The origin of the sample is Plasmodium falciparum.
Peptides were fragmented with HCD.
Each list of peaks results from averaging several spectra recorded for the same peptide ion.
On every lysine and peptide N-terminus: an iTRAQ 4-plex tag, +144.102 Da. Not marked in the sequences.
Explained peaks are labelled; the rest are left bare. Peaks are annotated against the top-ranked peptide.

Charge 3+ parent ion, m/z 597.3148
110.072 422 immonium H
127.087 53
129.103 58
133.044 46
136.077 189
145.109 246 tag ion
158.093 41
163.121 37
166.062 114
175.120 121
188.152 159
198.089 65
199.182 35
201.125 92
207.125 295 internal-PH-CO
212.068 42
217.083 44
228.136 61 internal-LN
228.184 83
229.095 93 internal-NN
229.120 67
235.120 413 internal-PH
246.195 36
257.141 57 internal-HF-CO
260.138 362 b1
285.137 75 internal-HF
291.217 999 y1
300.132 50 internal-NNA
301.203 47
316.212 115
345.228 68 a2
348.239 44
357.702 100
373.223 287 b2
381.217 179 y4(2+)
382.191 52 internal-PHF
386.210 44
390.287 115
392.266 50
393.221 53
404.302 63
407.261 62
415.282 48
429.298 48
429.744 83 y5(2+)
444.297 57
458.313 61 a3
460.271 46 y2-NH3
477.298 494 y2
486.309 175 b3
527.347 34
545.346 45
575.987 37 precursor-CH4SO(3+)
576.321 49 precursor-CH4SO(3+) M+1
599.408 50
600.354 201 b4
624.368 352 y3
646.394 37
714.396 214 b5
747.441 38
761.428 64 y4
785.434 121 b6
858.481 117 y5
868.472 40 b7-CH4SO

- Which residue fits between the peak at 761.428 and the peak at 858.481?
  The peaks are 97.053 apart, matching proline (P) with residue mass 97.053.

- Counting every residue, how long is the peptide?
  The peptide has 12 residues.

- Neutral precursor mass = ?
  The value is 1788.923 Da, the product of (m/z − 1.00728) and 3.

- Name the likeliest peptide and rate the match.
  DLLNNAM(+15.99)PHFWK, probability 99%